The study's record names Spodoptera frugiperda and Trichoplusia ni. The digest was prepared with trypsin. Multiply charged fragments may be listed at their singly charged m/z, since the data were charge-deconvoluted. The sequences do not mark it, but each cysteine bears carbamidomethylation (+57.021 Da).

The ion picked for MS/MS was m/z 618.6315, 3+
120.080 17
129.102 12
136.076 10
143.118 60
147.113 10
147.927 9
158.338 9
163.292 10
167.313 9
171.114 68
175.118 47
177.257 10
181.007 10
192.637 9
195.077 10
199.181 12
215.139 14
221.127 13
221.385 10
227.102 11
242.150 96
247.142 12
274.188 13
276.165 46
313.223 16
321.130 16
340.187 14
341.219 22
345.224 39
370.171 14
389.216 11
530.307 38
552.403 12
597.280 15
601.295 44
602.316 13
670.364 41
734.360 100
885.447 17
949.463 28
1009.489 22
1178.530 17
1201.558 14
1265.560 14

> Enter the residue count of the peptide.
It contains 19 residues.

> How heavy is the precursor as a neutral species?
1852.873 Da = 3 × (m/z − 1.00728).

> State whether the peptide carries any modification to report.
Yes, it bears oxidation on M14.

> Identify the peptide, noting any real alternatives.
GLAVFTSGGDSQGM[+15.9949]NAAVR (99%)

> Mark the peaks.
imm F (120.080); a2 (143.118); b2 (171.114); y1 (175.118); b3 (242.150); int VF (247.142); y2 (274.188); a4 (313.223); b4 (341.219); y3 (345.224); y5 (530.307); y7-CH4SO (670.364); y7 (734.360); y9 (949.463); y12 (1178.530); y13-CH4SO (1201.558); y13 (1265.560)

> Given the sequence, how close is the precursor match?
The error is -0.6 ppm, given a calculated m/z of 618.6319.

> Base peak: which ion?
m/z: 734.360 | Ion: y7 | Description: the last 7 residues (GMNAAVR), charge 1+

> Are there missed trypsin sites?
No missed cleavages.